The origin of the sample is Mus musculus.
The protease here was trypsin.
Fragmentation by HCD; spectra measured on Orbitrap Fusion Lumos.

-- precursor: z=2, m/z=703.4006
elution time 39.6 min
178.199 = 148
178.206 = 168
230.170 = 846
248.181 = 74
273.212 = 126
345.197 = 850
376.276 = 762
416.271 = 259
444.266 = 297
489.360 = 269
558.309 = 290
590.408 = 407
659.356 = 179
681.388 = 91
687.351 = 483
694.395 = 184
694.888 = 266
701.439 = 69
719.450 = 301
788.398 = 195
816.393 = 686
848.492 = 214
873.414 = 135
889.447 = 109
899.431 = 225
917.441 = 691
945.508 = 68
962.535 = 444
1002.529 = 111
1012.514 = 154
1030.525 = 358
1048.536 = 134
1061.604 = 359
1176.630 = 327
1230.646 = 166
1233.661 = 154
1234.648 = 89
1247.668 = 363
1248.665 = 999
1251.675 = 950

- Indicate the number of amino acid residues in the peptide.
  Its length is 8 residues.

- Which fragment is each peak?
  y1 376.276, y2 489.360, y3 590.408, y4 719.450, y5 848.492, y6 962.535, y7 1061.604, b1 345.197, b2 444.266, b3 558.309, b4 687.351, b5 816.393, b6 917.441, b7 1030.525, y4-18 701.439, y6-17 945.508, b6-18 899.431, b7-18 1012.514, a2 416.271, a4 659.356, a5 788.398, a6 889.447, a7 1002.529, p-18^2 694.395, p-17^2 694.888, cleaved tag 230.170

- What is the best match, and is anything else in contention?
  [TMT6plex]-DVNEETIK[TMT6plex] (99%)

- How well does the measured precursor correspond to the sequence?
  Error in ppm: 0.0 (calculated m/z 703.4006).

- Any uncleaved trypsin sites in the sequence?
  Zero missed sites.

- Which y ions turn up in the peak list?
  y1, y2, y3, y4, y5, y6 and y7.